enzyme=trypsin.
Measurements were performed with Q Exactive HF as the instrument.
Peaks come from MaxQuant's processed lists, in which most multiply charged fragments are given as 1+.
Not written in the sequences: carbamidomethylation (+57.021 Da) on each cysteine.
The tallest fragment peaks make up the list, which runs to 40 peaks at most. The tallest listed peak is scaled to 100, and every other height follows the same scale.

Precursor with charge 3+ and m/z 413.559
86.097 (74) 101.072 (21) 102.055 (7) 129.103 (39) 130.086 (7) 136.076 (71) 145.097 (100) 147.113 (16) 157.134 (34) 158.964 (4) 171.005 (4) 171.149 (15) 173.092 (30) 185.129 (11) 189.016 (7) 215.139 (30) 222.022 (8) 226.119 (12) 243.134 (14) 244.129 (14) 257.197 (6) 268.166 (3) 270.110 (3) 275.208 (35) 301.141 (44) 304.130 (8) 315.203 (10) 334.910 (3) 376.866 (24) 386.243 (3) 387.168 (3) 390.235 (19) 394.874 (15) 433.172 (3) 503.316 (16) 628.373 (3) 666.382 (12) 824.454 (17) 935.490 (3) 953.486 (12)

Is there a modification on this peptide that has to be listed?
Negative.

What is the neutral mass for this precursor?
First m/z − 1.00728, then × 3: 1237.655 Da.

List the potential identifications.
TAIEGTYIDKK (prob. 0.99)

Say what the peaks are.
y1	147.113
y2	275.208
y3	390.235
y4	503.316
y5	666.382
y7	824.454
y8	953.486
b2	173.092
y1-H2O	129.103
y1-NH3	130.086
y2-H2O	257.197
y8-H2O	935.490
b3-H2O	268.166
a2	145.097
internal AI-CO	157.134
internal AI	185.129
internal IE-CO	215.139
internal IE	243.134
internal DK	244.129
L/I immonium	86.097
E immonium	102.055
Y immonium	136.076

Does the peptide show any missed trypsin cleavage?
1, located after K10.